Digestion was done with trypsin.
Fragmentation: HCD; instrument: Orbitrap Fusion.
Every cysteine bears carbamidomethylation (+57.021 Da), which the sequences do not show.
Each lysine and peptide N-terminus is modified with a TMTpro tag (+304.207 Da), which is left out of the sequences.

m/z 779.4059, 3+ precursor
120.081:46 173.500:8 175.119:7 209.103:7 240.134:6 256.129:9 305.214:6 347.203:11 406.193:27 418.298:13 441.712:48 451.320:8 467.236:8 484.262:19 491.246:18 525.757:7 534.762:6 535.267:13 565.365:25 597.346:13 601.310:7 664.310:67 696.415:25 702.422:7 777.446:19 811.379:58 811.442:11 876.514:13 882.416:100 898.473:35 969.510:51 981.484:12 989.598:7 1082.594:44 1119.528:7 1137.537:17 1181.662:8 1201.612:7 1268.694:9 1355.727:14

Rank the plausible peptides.
* DDEFAVSSVLASDVIHATR: 0.99

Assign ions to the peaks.
F immonium 120.081
y(1) 175.119
HA internal 209.103
whole tag 305.214
y(3) 347.203
y(4)-NH3 467.236
y(4) 484.262
b(2) 535.267
y(5) 597.346
b(3) 664.310
y(6) 696.415
b(4) 811.379
y(7) 811.442
b(5) 882.416
y(8) 898.473
y(9) 969.510
b(6) 981.484
y(10) 1082.594
b(8)-H2O 1137.537
y(11) 1181.662
y(12) 1268.694
y(13) 1355.727
Probably co-isolated: LFPDVLFPADSEHNK, charge 3, m/z 779.76; its peaks: y(1) 451.320, b(2) 565.365, y(3) 702.422, b(4) 777.446, b(5) 876.514, b(6) 989.598, y(8) 1201.612